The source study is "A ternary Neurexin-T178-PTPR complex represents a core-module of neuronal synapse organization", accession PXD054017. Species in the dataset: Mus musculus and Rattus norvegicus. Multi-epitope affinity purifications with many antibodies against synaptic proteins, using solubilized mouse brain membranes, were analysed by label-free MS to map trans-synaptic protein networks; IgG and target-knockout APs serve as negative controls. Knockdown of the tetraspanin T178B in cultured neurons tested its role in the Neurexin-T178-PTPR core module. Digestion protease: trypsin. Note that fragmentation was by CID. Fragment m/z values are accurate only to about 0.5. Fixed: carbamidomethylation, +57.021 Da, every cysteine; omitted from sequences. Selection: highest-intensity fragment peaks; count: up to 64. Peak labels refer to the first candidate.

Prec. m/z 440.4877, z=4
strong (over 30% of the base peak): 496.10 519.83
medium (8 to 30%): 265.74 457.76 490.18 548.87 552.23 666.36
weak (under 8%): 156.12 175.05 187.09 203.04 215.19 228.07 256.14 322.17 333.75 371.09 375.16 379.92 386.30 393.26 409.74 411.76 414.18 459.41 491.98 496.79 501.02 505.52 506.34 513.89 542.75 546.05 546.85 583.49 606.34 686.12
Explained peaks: 265.74 y5++, 379.92 y7++ +LD, 501.02 y9++ +LE, 457.76 y12+++ +TLR, 496.10 y13+++ +D, 519.83 y14+++ +A, 203.04 b2 +DS, 490.18 b5 +ADT, 256.14 b3-H2O, 175.05 a2, 548.87 y15+++ or b10-H2O++
Peptide: DSADTLRLELDAGRVK
Est. probability: 99%
Formula: C73H127N23O27
Precursor mass error: -3.1 ppm
Explained intensity: 69%
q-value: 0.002
Neutral mass: 1757.922 Da